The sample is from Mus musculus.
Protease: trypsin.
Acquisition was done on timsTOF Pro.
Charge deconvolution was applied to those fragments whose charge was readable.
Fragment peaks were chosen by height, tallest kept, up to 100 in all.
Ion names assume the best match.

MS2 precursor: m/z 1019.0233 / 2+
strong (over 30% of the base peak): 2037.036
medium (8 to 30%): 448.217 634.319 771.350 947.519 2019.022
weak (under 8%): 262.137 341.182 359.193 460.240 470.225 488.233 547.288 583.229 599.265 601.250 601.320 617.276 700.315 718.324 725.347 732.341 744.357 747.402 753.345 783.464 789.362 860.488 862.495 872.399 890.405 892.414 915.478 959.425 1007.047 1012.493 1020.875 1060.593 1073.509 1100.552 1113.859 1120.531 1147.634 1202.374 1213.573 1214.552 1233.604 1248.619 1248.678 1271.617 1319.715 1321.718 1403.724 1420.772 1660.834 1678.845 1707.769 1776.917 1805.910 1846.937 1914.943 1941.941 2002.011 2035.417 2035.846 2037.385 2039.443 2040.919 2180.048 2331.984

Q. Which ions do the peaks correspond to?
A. 2037.036 -> parent, 634.319 -> y5, 448.217 -> y3, 947.519 -> y8, 771.350 -> b8-H2O, 718.324 -> b7, 789.362 -> b8, 617.276 -> b6, 747.402 -> y6, 1248.678 -> y11, 1060.593 -> y9, 1147.634 -> y10, 890.405 -> b9, 860.488 -> y7, 700.315 -> b7-H2O, 872.399 -> b9-H2O, 547.288 -> y4, 599.265 -> b6-H2O, 959.425 -> b10-H2O, 488.233 -> b5, 262.137 -> y2, 341.182 -> b4-H2O, 1319.715 -> y12, 460.240 -> a5, 470.225 -> b5-H2O, 1678.845 -> y15, 1403.724 -> b14, 1846.937 -> y17-H2O, 1420.772 -> y13, 359.193 -> b4, 1660.834 -> y15-H2O

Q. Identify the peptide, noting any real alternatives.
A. ATSVEETATSLSLLSVWDK
How sure: 99%

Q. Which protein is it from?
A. F-box only protein 15 (Fbxo15, Q9QZN0), residues 55 to 73.

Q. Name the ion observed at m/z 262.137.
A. The identity of the m/z 262.137 peak is y2: the last 2 residues (DK), charge 1+.

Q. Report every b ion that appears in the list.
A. b4, b5, b6, b7, b8, b9 and b14.

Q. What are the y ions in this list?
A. y2, y3, y4, y5, y6, y7, y8, y9, y10, y11, y12, y13 and y15.